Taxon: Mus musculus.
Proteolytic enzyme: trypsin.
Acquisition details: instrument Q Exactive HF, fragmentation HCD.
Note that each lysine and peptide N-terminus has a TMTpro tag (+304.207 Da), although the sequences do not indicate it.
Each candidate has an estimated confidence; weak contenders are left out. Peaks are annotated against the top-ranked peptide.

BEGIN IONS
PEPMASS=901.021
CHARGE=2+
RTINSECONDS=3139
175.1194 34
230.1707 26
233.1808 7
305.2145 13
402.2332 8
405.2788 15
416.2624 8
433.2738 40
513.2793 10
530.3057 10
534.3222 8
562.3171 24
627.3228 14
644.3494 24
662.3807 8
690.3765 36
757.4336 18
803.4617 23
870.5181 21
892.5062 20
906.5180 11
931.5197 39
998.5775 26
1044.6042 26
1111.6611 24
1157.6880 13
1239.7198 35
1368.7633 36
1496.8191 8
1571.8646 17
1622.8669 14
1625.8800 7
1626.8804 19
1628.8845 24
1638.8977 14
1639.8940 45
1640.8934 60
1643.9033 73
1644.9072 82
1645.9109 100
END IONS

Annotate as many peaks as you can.
175.12 (y1 +R) | 416.26 (y3 +QL) | 530.31 (y4 +N) | 644.35 (y5 +N) | 757.43 (y6 +I) | 870.52 (y7 +L) | 998.58 (y8 +Q) | 1111.66 (y9 +L) | 1239.72 (y10 +Q) | 1368.76 (y11 +E) | 433.27 (b1 +Q) | 562.32 (b2 +E) | 690.38 (b3 +Q) | 803.46 (b4 +L) | 931.52 (b5 +Q) | 1044.60 (b6 +L) | 1157.69 (b7 +I) | 513.28 (y4-NH3) | 627.32 (y5-NH3) | 1496.82 (b10-NH3) | 405.28 (a1) | 534.32 (a2) | 662.38 (a3) | 892.51 (parent-NH3++) | 305.21 (whole tag)

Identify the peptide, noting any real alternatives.
  QEQLQLINNQLR	99%

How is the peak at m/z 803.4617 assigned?
At m/z 803.4617: b4, corresponding to the first 4 residues (QEQL), charge 1+.

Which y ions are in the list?
y1, y3, y4, y5, y6, y7, y8, y9, y10 and y11.

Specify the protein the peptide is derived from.
LIM and calponin homology domains-containing protein 1 (Limch1, Q3UH68), residues 347 to 358.